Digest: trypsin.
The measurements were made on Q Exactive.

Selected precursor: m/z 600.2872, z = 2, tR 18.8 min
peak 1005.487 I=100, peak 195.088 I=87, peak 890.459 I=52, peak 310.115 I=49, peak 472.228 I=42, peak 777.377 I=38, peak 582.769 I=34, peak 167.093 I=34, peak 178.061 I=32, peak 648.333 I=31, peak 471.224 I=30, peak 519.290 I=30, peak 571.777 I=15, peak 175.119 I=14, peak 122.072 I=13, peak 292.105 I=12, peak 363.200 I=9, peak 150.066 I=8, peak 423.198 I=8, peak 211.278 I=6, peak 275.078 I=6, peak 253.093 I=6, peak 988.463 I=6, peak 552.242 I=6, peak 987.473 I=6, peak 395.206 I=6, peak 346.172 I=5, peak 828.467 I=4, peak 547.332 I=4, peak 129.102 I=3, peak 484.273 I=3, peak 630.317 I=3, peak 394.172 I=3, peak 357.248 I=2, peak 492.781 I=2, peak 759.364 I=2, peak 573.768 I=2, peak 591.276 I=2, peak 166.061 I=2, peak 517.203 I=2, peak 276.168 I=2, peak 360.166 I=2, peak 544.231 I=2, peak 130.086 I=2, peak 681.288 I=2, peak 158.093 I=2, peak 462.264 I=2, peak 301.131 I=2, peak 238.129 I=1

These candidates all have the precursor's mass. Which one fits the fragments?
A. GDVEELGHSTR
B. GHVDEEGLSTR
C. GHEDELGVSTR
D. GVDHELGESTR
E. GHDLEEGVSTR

E

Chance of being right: 0.99
Annotated peaks:
158.093,y(1)-NH3
167.093,a(2)
175.119,y(1)
195.088,b(2)
253.093,HD internal
276.168,y(2)
292.105,b(3)-H2O
310.115,b(3)
346.172,y(3)-NH3
363.200,y(3)
395.206,a(4)
423.198,b(4)
462.264,y(4)
519.290,y(5)
552.242,b(5)
571.777,y(10)^2
630.317,y(6)-H2O
648.333,y(6)
681.288,b(6)
759.364,y(7)-H2O
777.377,y(7)
890.459,y(8)
987.473,y(9)-H2O
988.463,y(9)-NH3
1005.487,y(9)